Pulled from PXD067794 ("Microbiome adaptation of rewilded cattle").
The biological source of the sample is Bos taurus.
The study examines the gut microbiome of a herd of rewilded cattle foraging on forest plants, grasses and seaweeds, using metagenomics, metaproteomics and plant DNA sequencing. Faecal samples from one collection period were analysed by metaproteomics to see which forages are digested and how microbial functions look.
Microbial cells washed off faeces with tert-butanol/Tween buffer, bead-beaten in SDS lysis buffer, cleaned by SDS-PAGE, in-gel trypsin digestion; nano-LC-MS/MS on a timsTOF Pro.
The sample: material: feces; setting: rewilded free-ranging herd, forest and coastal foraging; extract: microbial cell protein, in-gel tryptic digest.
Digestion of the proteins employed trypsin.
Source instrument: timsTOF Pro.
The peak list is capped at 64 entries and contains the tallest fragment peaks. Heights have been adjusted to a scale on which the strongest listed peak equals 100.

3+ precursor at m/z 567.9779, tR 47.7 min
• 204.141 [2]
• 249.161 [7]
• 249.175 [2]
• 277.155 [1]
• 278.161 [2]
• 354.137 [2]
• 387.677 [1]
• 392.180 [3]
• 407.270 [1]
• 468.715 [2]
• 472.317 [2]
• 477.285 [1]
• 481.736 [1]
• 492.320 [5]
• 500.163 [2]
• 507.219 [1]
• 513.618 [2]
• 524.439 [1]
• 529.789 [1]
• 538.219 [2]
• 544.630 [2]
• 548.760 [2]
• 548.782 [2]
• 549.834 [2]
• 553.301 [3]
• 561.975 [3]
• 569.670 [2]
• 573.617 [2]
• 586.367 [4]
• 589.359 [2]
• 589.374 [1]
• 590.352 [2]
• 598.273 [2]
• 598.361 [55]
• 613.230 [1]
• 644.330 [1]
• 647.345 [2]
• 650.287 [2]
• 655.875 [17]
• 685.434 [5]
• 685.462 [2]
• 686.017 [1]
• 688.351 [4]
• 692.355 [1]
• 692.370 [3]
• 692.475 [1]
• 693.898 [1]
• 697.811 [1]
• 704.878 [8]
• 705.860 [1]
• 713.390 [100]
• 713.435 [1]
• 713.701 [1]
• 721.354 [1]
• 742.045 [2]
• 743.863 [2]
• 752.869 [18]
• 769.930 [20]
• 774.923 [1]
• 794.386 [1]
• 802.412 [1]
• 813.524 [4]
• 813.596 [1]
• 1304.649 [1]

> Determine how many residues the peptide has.
Residue count: 15.

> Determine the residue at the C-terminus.
Arginine (R)

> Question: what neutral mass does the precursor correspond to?
1700.912 Da, calculated as (m/z − 1.00728) × 3.

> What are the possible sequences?
YIDDPDGLKVNIIAR, 99%

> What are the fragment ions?
713.390: y_13^2; 598.361: y_11^2; 769.930: y_14^2; 655.875: y_12^2; 704.878: y_13-NH3^2; 249.161: a_2; 685.434: y_6; 492.320: y_9^2; 586.367: y_5; 813.524: y_7; 561.975: prec-H2O^3; 392.180: b_3; 589.359: y_11-H2O^2; 549.834: y_10^2; 472.317: y_4; 407.270: y_7^2; 277.155: b_2

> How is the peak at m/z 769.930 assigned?
That's y_14^2 at m/z 769.930, in other words the last 14 residues (IDDPDGLKVNIIAR), charge 2+.